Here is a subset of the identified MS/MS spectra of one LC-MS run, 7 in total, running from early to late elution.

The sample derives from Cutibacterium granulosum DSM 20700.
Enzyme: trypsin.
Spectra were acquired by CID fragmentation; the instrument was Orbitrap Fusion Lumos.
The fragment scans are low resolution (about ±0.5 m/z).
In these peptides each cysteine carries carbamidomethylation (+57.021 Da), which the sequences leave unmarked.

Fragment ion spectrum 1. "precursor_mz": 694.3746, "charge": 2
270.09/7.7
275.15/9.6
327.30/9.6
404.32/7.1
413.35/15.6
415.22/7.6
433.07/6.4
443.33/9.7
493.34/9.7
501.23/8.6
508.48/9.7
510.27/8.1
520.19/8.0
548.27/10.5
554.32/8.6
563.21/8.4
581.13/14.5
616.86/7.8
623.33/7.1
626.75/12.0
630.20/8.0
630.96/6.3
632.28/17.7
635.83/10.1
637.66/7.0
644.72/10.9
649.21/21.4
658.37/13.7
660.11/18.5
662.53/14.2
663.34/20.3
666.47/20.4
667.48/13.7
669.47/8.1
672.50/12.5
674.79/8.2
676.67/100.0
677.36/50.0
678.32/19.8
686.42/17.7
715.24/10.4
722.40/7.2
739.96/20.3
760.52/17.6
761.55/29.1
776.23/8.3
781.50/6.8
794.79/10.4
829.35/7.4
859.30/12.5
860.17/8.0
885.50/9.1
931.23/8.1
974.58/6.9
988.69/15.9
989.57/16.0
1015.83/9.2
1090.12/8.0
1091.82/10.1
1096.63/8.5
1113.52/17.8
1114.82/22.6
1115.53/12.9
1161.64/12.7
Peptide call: VGAATEVELNEKK
Conf.: very likely
Competing matches: none in contention
Modified residues: none; Precursor error: -0.6 ppm; Order not shown by the fragments: V1-A3, A4-T5, E6-V7, E8-N10
Labelled peaks:
270.09/7.7 [n/a]
275.15/9.6 [y(2)]
327.30/9.6 [n/a]
404.32/7.1 [y(3)]
413.35/15.6 [n/a]
415.22/7.6 [n/a]
433.07/6.4 [n/a]
443.33/9.7 [n/a]
493.34/9.7 [n/a]
501.23/8.6 [y(4)-NH3 or a(6)]
508.48/9.7 [n/a]
510.27/8.1 [n/a]
520.19/8.0 [n/a]
548.27/10.5 [n/a]
554.32/8.6 [n/a]
563.21/8.4 [n/a]
581.13/14.5 [y(10)++]
616.86/7.8 [n/a]
623.33/7.1 [n/a]
626.75/12.0 [n/a]
630.20/8.0 [n/a]
630.96/6.3 [n/a]
632.28/17.7 [n/a]
635.83/10.1 [n/a]
637.66/7.0 [n/a]
644.72/10.9 [n/a]
649.21/21.4 [n/a]
658.37/13.7 [n/a]
660.11/18.5 [n/a]
662.53/14.2 [n/a]
663.34/20.3 [n/a]
666.47/20.4 [n/a]
667.48/13.7 [n/a]
669.47/8.1 [n/a]
672.50/12.5 [n/a]
674.79/8.2 [n/a]
676.67/100.0 [n/a]
677.36/50.0 [n/a]
678.32/19.8 [n/a]
686.42/17.7 [n/a]
715.24/10.4 [n/a]
722.40/7.2 [n/a]
739.96/20.3 [n/a]
760.52/17.6 [y(6)]
761.55/29.1 [n/a]
776.23/8.3 [n/a]
781.50/6.8 [n/a]
794.79/10.4 [n/a]
829.35/7.4 [n/a]
859.30/12.5 [n/a]
860.17/8.0 [n/a]
885.50/9.1 [n/a]
931.23/8.1 [n/a]
974.58/6.9 [n/a]
988.69/15.9 [y(8)]
989.57/16.0 [n/a]
1015.83/9.2 [n/a]
1090.12/8.0 [n/a]
1091.82/10.1 [n/a]
1096.63/8.5 [b(11)-NH3]
1113.52/17.8 [b(11)]
1114.82/22.6 [n/a]
1115.53/12.9 [n/a]
1161.64/12.7 [n/a]

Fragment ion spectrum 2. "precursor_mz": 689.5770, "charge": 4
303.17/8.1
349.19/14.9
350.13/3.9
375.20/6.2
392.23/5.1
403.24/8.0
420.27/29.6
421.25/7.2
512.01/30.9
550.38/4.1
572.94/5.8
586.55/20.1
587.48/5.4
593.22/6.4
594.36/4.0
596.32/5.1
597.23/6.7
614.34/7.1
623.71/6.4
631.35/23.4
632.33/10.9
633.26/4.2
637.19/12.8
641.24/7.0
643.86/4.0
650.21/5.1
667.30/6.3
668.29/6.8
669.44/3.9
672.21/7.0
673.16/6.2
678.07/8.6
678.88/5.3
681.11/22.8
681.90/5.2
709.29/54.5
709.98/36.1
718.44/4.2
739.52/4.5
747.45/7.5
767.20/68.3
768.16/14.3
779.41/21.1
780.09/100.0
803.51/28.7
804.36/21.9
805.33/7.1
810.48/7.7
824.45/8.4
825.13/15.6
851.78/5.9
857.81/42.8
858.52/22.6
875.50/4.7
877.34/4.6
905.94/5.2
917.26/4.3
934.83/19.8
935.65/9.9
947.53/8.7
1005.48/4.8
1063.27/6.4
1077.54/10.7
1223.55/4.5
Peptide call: GQYAPNPCGYDPYTPQQVGHPRPR
Conf.: near certain
Competing matches: none in contention
Modified residues: only the fixed ones; Precursor error: +2.5 ppm; Order not shown by the fragments: G1-Q2, P5-N6, P7-C8, G9-Y10, P15-R24
Labelled peaks:
303.17/8.1 [n/a]
349.19/14.9 [b(3)]
350.13/3.9 [b(3) 13C]
375.20/6.2 [n/a]
392.23/5.1 [n/a]
403.24/8.0 [b(4)-NH3]
420.27/29.6 [b(4)]
421.25/7.2 [b(4) 13C]
512.01/30.9 [y(13)+++]
550.38/4.1 [n/a]
572.94/5.8 [n/a]
586.55/20.1 [y(10)++]
587.48/5.4 [n/a]
593.22/6.4 [n/a]
594.36/4.0 [n/a]
596.32/5.1 [n/a]
597.23/6.7 [n/a]
614.34/7.1 [b(6)-NH3]
623.71/6.4 [n/a]
631.35/23.4 [b(6)]
632.33/10.9 [b(6) 13C]
633.26/4.2 [n/a]
637.19/12.8 [y(11)++]
641.24/7.0 [n/a]
643.86/4.0 [n/a]
650.21/5.1 [n/a]
667.30/6.3 [n/a]
668.29/6.8 [n/a]
669.44/3.9 [n/a]
672.21/7.0 [n/a]
673.16/6.2 [n/a]
678.07/8.6 [n/a]
678.88/5.3 [n/a]
681.11/22.8 [n/a]
681.90/5.2 [n/a]
709.29/54.5 [y(18)+++]
709.98/36.1 [n/a]
718.44/4.2 [y(12)++]
739.52/4.5 [n/a]
747.45/7.5 [n/a]
767.20/68.3 [y(13)++]
768.16/14.3 [n/a]
779.41/21.1 [y(20)+++]
780.09/100.0 [n/a]
803.51/28.7 [y(21)+++]
804.36/21.9 [n/a]
805.33/7.1 [n/a]
810.48/7.7 [n/a]
824.45/8.4 [y(14)++]
825.13/15.6 [n/a]
851.78/5.9 [n/a]
857.81/42.8 [y(22)+++]
858.52/22.6 [n/a]
875.50/4.7 [n/a]
877.34/4.6 [n/a]
905.94/5.2 [n/a]
917.26/4.3 [n/a]
934.83/19.8 [y(16)++]
935.65/9.9 [n/a]
947.53/8.7 [n/a]
1005.48/4.8 [n/a]
1063.27/6.4 [y(18)++]
1077.54/10.7 [n/a]
1223.55/4.5 [b(11)]

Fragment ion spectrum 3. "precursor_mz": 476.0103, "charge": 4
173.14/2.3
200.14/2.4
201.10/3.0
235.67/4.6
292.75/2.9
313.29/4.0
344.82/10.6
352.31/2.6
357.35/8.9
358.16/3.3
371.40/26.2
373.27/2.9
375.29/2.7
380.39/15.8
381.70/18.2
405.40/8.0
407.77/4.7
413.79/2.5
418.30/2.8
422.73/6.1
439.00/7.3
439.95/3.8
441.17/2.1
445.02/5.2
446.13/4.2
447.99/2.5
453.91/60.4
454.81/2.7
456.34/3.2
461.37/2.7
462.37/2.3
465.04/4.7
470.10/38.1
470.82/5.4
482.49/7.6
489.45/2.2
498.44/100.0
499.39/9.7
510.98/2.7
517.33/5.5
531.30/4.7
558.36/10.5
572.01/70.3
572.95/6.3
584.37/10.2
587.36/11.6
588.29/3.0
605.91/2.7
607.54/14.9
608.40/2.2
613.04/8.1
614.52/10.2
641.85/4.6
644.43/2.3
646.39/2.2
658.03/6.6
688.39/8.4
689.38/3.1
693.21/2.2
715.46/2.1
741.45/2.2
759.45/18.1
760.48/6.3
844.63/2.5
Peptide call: YRPAVTAFGGGHGLAASLR
Conf.: near certain
Competing matches: none in contention
Modified residues: none; Precursor error: +2.8 ppm; Order not shown by the fragments: Y1-V5, G10-L14, S17-R19
Labelled peaks:
173.14/2.3 [n/a]
200.14/2.4 [n/a]
201.10/3.0 [n/a]
235.67/4.6 [n/a]
292.75/2.9 [n/a]
313.29/4.0 [n/a]
344.82/10.6 [b(6)++]
352.31/2.6 [n/a]
357.35/8.9 [y(3)-H2O]
358.16/3.3 [n/a]
371.40/26.2 [n/a]
373.27/2.9 [n/a]
375.29/2.7 [y(3)]
380.39/15.8 [b(7)++]
381.70/18.2 [y(12)+++]
405.40/8.0 [y(13)+++]
407.77/4.7 [n/a]
413.79/2.5 [n/a]
418.30/2.8 [n/a]
422.73/6.1 [n/a]
439.00/7.3 [n/a]
439.95/3.8 [n/a]
441.17/2.1 [n/a]
445.02/5.2 [n/a]
446.13/4.2 [n/a]
447.99/2.5 [n/a]
453.91/60.4 [b(8)++]
454.81/2.7 [n/a]
456.34/3.2 [n/a]
461.37/2.7 [n/a]
462.37/2.3 [n/a]
465.04/4.7 [n/a]
470.10/38.1 [y(10)++]
470.82/5.4 [n/a]
482.49/7.6 [n/a]
489.45/2.2 [n/a]
498.44/100.0 [y(11)++]
499.39/9.7 [n/a]
510.98/2.7 [n/a]
517.33/5.5 [y(5)]
531.30/4.7 [n/a]
558.36/10.5 [n/a]
572.01/70.3 [y(12)++]
572.95/6.3 [n/a]
584.37/10.2 [n/a]
587.36/11.6 [b(5)]
588.29/3.0 [b(5) 13C]
605.91/2.7 [n/a]
607.54/14.9 [y(13)++]
608.40/2.2 [n/a]
613.04/8.1 [n/a]
614.52/10.2 [n/a]
641.85/4.6 [n/a]
644.43/2.3 [n/a]
646.39/2.2 [n/a]
658.03/6.6 [y(14)++]
688.39/8.4 [b(6)]
689.38/3.1 [b(6) 13C]
693.21/2.2 [n/a]
715.46/2.1 [n/a]
741.45/2.2 [b(7)-H2O]
759.45/18.1 [b(7)]
760.48/6.3 [b(7) 13C]
844.63/2.5 [n/a]

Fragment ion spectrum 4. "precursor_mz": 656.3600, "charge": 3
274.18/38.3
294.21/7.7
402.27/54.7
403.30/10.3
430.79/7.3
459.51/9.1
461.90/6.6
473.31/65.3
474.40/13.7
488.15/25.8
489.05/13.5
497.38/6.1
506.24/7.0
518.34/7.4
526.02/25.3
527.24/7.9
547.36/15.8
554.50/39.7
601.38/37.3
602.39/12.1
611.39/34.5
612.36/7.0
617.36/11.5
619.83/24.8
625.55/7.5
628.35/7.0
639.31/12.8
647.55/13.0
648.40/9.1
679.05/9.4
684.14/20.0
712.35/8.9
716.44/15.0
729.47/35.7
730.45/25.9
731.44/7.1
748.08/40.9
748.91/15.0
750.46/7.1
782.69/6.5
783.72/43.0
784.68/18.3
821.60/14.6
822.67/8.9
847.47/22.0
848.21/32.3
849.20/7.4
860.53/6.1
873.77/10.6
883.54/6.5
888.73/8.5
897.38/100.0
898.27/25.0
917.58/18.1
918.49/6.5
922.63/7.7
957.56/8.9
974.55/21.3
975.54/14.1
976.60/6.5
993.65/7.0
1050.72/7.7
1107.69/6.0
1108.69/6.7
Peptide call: RGVNLAPITAGGMQQAQVR
Conf.: near certain
Competing matches: none in contention
Modified residues: none; Precursor error: +2.6 ppm; Order not shown by the fragments: R1-A6, P7-I8
Labelled peaks:
274.18/38.3 [y(2)]
294.21/7.7 [n/a]
402.27/54.7 [y(3)]
403.30/10.3 [y(3) 13C]
430.79/7.3 [y(7)++]
459.51/9.1 [y(8)++]
461.90/6.6 [b(9)++]
473.31/65.3 [y(4)]
474.40/13.7 [y(4) 13C]
488.15/25.8 [y(9)++ or b(10)-H2O++]
489.05/13.5 [n/a]
497.38/6.1 [b(10)++]
506.24/7.0 [n/a]
518.34/7.4 [n/a]
526.02/25.3 [b(11)++]
527.24/7.9 [n/a]
547.36/15.8 [n/a]
554.50/39.7 [b(12)++]
601.38/37.3 [y(5)]
602.39/12.1 [y(5) 13C]
611.39/34.5 [b(6)]
612.36/7.0 [b(6) 13C]
617.36/11.5 [n/a]
619.83/24.8 [b(13)++]
625.55/7.5 [n/a]
628.35/7.0 [n/a]
639.31/12.8 [n/a]
647.55/13.0 [n/a]
648.40/9.1 [n/a]
679.05/9.4 [y(13)++]
684.14/20.0 [b(14)++]
712.35/8.9 [y(6)-NH3]
716.44/15.0 [n/a]
729.47/35.7 [y(6)]
730.45/25.9 [n/a]
731.44/7.1 [n/a]
748.08/40.9 [b(15)++]
748.91/15.0 [n/a]
750.46/7.1 [n/a]
782.69/6.5 [n/a]
783.72/43.0 [b(16)++]
784.68/18.3 [n/a]
821.60/14.6 [b(8)]
822.67/8.9 [b(8) 13C]
847.47/22.0 [b(17)++]
848.21/32.3 [n/a]
849.20/7.4 [n/a]
860.53/6.1 [y(7)]
873.77/10.6 [n/a]
883.54/6.5 [n/a]
888.73/8.5 [n/a]
897.38/100.0 [b(18)++]
898.27/25.0 [n/a]
917.58/18.1 [y(8)]
918.49/6.5 [y(8) 13C]
922.63/7.7 [b(9)]
957.56/8.9 [n/a]
974.55/21.3 [y(9)]
975.54/14.1 [y(9) 13C]
976.60/6.5 [n/a]
993.65/7.0 [b(10)]
1050.72/7.7 [b(11)]
1107.69/6.0 [b(12)]
1108.69/6.7 [n/a]

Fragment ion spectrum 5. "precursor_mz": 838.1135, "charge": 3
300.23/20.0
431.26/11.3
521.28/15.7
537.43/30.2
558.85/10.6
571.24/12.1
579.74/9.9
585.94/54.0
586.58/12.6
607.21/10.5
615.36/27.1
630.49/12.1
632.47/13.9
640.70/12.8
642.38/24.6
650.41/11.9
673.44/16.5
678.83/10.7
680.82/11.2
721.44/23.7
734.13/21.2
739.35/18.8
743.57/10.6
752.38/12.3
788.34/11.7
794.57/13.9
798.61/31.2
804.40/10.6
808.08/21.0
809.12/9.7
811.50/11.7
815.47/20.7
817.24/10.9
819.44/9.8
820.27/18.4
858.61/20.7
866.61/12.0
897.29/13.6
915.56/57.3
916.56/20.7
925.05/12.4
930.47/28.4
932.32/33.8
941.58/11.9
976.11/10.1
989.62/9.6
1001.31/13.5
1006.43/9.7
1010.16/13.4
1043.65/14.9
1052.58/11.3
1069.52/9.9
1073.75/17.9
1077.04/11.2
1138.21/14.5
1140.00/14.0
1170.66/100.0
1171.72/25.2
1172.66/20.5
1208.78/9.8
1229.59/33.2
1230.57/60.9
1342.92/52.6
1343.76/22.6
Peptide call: M(+15.99)DTSRPIIALDLPSAGHALGFVSK
Conf.: near certain
Competing matches: none in contention
Modified residues: oxidation on M1; Precursor error: +1.2 ppm; Order not shown by the fragments: M1-R5, P6-I7, A9-D11, S14-A15, G20-K24
Labelled peaks:
300.23/20.0 [n/a]
431.26/11.3 [n/a]
521.28/15.7 [n/a]
537.43/30.2 [y(5)]
558.85/10.6 [n/a]
571.24/12.1 [n/a]
579.74/9.9 [n/a]
585.94/54.0 [y(12)++]
586.58/12.6 [n/a]
607.21/10.5 [b(5)]
615.36/27.1 [b(11)++]
630.49/12.1 [n/a]
632.47/13.9 [y(6)-H2O]
640.70/12.8 [n/a]
642.38/24.6 [y(13)++]
650.41/11.9 [y(6)]
673.44/16.5 [n/a]
678.83/10.7 [n/a]
680.82/11.2 [n/a]
721.44/23.7 [y(7)]
734.13/21.2 [n/a]
739.35/18.8 [n/a]
743.57/10.6 [n/a]
752.38/12.3 [n/a]
788.34/11.7 [n/a]
794.57/13.9 [n/a]
798.61/31.2 [n/a]
804.40/10.6 [n/a]
808.08/21.0 [n/a]
809.12/9.7 [n/a]
811.50/11.7 [n/a]
815.47/20.7 [n/a]
817.24/10.9 [b(7)]
819.44/9.8 [n/a]
820.27/18.4 [n/a]
858.61/20.7 [y(8)]
866.61/12.0 [n/a]
897.29/13.6 [n/a]
915.56/57.3 [y(9)]
916.56/20.7 [y(9) 13C]
925.05/12.4 [n/a]
930.47/28.4 [b(8)]
932.32/33.8 [b(18)++]
941.58/11.9 [n/a]
976.11/10.1 [n/a]
989.62/9.6 [n/a]
1001.31/13.5 [n/a]
1006.43/9.7 [n/a]
1010.16/13.4 [n/a]
1043.65/14.9 [n/a]
1052.58/11.3 [n/a]
1069.52/9.9 [n/a]
1073.75/17.9 [y(11)]
1077.04/11.2 [n/a]
1138.21/14.5 [n/a]
1140.00/14.0 [n/a]
1170.66/100.0 [y(12)]
1171.72/25.2 [y(12) 13C]
1172.66/20.5 [n/a]
1208.78/9.8 [n/a]
1229.59/33.2 [b(11)]
1230.57/60.9 [n/a]
1342.92/52.6 [b(12)]
1343.76/22.6 [b(12) 13C]

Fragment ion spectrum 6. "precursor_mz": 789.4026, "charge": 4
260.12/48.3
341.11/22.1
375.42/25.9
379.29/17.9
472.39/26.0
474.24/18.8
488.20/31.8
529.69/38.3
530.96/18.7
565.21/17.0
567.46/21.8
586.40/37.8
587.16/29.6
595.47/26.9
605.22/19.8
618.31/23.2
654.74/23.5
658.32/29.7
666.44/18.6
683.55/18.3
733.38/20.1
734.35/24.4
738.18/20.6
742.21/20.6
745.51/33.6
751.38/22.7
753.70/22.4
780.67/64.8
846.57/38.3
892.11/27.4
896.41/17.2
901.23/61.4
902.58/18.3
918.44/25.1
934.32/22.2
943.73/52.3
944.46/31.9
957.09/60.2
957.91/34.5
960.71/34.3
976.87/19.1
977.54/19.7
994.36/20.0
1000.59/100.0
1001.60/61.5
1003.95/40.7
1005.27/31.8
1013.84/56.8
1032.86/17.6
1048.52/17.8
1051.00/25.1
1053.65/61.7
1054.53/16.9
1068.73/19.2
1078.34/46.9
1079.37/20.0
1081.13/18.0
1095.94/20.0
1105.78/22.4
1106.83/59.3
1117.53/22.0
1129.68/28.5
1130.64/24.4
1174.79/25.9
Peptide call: HAAAHGADDVIFTSSDGFLLEGPTSGLLVEK
Conf.: very likely
Competing matches: none in contention
Modified residues: none; Precursor error: +6.2 ppm; Order not shown by the fragments: H1-V10, F12-D16, G17-L19, G26-L28
Labelled peaks:
260.12/48.3 [n/a]
341.11/22.1 [n/a]
375.42/25.9 [y(3)]
379.29/17.9 [n/a]
472.39/26.0 [y(9)++]
474.24/18.8 [n/a]
488.20/31.8 [b(5) or y(4)]
529.69/38.3 [b(11)++]
530.96/18.7 [n/a]
565.21/17.0 [n/a]
567.46/21.8 [n/a]
586.40/37.8 [n/a]
587.16/29.6 [n/a]
595.47/26.9 [n/a]
605.22/19.8 [n/a]
618.31/23.2 [n/a]
654.74/23.5 [n/a]
658.32/29.7 [y(6)]
666.44/18.6 [n/a]
683.55/18.3 [n/a]
733.38/20.1 [n/a]
734.35/24.4 [n/a]
738.18/20.6 [n/a]
742.21/20.6 [n/a]
745.51/33.6 [y(7)]
751.38/22.7 [n/a]
753.70/22.4 [n/a]
780.67/64.8 [y(15)++]
846.57/38.3 [y(8)]
892.11/27.4 [n/a]
896.41/17.2 [n/a]
901.23/61.4 [n/a]
902.58/18.3 [n/a]
918.44/25.1 [n/a]
934.32/22.2 [n/a]
943.73/52.3 [y(9)]
944.46/31.9 [n/a]
957.09/60.2 [b(19)++]
957.91/34.5 [n/a]
960.71/34.3 [b(29)+++]
976.87/19.1 [n/a]
977.54/19.7 [n/a]
994.36/20.0 [n/a]
1000.59/100.0 [y(10)]
1001.60/61.5 [y(10) 13C]
1003.95/40.7 [b(30)+++]
1005.27/31.8 [n/a]
1013.84/56.8 [b(20)++]
1032.86/17.6 [n/a]
1048.52/17.8 [n/a]
1051.00/25.1 [n/a]
1053.65/61.7 [n/a]
1054.53/16.9 [n/a]
1068.73/19.2 [n/a]
1078.34/46.9 [b(21)++]
1079.37/20.0 [n/a]
1081.13/18.0 [n/a]
1095.94/20.0 [n/a]
1105.78/22.4 [y(21)++]
1106.83/59.3 [b(22)++]
1117.53/22.0 [n/a]
1129.68/28.5 [y(11)]
1130.64/24.4 [y(11) 13C]
1174.79/25.9 [n/a]

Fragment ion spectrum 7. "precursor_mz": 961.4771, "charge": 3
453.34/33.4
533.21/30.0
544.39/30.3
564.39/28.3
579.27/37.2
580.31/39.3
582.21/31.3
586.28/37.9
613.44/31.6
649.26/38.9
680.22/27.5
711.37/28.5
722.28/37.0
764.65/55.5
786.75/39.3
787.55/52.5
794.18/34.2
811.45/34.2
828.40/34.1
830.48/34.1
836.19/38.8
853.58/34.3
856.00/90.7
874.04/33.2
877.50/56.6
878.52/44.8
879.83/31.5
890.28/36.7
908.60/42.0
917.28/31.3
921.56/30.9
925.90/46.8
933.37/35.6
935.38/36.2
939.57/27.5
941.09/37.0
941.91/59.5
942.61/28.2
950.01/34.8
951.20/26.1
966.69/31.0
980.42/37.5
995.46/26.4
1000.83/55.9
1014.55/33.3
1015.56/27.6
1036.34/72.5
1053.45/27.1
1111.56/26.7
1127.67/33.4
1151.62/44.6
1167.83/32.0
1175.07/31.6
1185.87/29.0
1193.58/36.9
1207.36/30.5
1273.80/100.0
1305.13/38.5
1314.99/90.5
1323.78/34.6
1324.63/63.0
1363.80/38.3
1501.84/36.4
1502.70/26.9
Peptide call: VHTDEETGQTIVAGMGELHLDVFIDR
Conf.: near certain
Competing matches: none in contention
Modified residues: none; Precursor error: +6.2 ppm; Order not shown by the fragments: V1-H2, T3-D4, G8-V12, G14-E17, V22-R26
Labelled peaks:
453.34/33.4 [b(4)]
533.21/30.0 [n/a]
544.39/30.3 [n/a]
564.39/28.3 [y(9)++ or b(5)-H2O]
579.27/37.2 [n/a]
580.31/39.3 [n/a]
582.21/31.3 [b(5)]
586.28/37.9 [n/a]
613.44/31.6 [n/a]
649.26/38.9 [y(5)]
680.22/27.5 [n/a]
711.37/28.5 [b(6)]
722.28/37.0 [n/a]
764.65/55.5 [y(6)]
786.75/39.3 [y(14)++]
787.55/52.5 [n/a]
794.18/34.2 [n/a]
811.45/34.2 [n/a]
828.40/34.1 [n/a]
830.48/34.1 [n/a]
836.19/38.8 [n/a]
853.58/34.3 [n/a]
856.00/90.7 [n/a]
874.04/33.2 [n/a]
877.50/56.6 [y(7)]
878.52/44.8 [n/a]
879.83/31.5 [n/a]
890.28/36.7 [n/a]
908.60/42.0 [n/a]
917.28/31.3 [n/a]
921.56/30.9 [n/a]
925.90/46.8 [n/a]
933.37/35.6 [n/a]
935.38/36.2 [b(18)++]
939.57/27.5 [n/a]
941.09/37.0 [n/a]
941.91/59.5 [n/a]
942.61/28.2 [n/a]
950.01/34.8 [n/a]
951.20/26.1 [n/a]
966.69/31.0 [n/a]
980.42/37.5 [n/a]
995.46/26.4 [n/a]
1000.83/55.9 [n/a]
1014.55/33.3 [y(8)]
1015.56/27.6 [n/a]
1036.34/72.5 [y(19)++]
1053.45/27.1 [n/a]
1111.56/26.7 [n/a]
1127.67/33.4 [y(9)]
1151.62/44.6 [n/a]
1167.83/32.0 [n/a]
1175.07/31.6 [n/a]
1185.87/29.0 [n/a]
1193.58/36.9 [n/a]
1207.36/30.5 [n/a]
1273.80/100.0 [n/a]
1305.13/38.5 [n/a]
1314.99/90.5 [n/a]
1323.78/34.6 [y(24)++]
1324.63/63.0 [n/a]
1363.80/38.3 [n/a]
1501.84/36.4 [y(13)]
1502.70/26.9 [y(13) 13C]